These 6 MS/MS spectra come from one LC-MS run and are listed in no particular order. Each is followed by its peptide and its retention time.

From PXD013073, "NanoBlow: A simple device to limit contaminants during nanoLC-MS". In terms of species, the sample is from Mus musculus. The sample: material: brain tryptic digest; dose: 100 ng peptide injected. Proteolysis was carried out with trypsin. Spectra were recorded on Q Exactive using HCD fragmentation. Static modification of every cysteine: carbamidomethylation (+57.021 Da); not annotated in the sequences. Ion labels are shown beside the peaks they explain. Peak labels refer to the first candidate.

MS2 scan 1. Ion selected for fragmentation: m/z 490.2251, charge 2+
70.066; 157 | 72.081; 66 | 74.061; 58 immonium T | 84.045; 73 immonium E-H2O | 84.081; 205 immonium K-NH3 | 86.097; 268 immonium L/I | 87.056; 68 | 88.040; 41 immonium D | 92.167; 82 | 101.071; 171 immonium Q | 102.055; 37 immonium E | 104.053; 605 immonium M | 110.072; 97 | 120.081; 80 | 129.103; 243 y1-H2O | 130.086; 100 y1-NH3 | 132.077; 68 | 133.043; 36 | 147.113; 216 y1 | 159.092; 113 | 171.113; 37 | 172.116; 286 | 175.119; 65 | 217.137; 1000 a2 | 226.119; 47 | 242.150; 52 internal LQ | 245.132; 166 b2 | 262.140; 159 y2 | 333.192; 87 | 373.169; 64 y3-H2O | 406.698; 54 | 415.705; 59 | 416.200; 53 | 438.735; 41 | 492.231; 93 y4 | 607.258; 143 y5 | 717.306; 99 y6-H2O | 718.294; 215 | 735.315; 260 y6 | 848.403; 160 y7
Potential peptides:
1) MLQDTEDK (prob. 99%)
RT (min): 14.9

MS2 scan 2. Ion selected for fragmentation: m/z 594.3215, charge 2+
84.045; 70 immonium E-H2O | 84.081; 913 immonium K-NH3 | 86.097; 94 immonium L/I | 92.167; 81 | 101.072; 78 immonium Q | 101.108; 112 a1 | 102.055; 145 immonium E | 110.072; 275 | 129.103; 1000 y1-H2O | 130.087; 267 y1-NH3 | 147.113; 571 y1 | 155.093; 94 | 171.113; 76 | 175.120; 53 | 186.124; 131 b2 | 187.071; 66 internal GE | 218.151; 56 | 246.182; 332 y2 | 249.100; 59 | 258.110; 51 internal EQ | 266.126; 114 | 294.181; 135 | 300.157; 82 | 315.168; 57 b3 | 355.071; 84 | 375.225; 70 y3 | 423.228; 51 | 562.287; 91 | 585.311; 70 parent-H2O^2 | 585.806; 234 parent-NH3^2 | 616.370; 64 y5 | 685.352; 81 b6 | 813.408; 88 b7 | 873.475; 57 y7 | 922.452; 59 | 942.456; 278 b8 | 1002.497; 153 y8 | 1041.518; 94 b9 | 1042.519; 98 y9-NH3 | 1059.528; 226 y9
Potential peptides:
1) KGEQELQEVK (prob. 99%)
RT (min): 17.3

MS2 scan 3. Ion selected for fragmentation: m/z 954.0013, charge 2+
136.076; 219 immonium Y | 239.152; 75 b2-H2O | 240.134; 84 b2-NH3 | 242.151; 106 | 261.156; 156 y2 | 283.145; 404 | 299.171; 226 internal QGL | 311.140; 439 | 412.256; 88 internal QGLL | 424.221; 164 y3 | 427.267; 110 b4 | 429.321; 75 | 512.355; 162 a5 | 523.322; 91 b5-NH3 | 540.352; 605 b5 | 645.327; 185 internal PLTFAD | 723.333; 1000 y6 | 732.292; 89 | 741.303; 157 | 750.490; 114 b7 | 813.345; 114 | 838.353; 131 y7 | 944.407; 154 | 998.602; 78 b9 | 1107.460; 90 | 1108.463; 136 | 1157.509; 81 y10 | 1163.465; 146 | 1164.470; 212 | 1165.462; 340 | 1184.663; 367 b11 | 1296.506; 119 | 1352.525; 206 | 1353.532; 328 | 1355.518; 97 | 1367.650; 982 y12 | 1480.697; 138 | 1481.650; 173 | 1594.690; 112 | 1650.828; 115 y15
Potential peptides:
1) KQGLLPLTFADPSDYNK (prob. 99%)
RT (min): 75.6

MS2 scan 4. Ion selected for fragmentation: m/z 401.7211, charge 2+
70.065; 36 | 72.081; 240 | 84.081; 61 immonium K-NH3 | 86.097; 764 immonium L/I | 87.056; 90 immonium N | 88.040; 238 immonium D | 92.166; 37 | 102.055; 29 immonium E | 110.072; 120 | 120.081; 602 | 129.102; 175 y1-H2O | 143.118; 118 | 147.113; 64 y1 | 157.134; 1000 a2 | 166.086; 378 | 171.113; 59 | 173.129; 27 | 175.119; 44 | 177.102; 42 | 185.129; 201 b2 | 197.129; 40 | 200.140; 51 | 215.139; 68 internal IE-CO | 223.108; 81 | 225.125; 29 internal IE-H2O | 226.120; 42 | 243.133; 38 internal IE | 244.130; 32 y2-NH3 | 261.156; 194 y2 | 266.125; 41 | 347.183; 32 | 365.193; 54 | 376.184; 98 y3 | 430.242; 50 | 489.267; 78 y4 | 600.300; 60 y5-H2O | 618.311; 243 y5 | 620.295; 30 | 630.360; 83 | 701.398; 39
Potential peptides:
1) AIEIDNK (prob. 99%)
RT (min): 21.4

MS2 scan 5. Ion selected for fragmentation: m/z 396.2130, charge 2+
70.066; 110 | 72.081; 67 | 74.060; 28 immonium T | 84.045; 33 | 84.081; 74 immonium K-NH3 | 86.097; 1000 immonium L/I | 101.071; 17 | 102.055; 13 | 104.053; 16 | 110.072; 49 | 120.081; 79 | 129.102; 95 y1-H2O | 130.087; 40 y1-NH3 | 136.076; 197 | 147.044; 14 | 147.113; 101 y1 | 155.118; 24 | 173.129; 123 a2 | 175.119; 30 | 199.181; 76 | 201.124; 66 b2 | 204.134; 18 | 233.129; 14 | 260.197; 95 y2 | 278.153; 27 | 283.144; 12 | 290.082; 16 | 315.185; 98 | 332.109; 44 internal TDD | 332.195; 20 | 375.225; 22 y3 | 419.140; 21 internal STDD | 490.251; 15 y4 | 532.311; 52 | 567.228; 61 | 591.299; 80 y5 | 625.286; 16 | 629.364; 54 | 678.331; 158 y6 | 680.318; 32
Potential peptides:
1) LSTDDLK (prob. 99%)
RT (min): 25.7

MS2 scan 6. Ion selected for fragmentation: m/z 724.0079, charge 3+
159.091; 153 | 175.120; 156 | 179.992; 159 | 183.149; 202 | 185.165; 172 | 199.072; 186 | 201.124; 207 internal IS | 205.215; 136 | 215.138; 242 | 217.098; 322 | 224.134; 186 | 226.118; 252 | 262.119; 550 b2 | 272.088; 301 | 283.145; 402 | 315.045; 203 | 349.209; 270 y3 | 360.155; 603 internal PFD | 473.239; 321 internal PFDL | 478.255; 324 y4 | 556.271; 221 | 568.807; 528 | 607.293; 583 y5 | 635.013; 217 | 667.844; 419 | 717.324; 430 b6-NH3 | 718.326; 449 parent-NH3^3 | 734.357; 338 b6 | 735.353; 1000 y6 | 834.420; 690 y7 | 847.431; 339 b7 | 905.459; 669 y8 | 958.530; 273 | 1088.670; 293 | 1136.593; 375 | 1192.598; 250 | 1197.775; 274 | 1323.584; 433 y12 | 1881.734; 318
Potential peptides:
1) FNPFDLISDSEAVQEETTK (prob. 90%)
RT (min): 100.2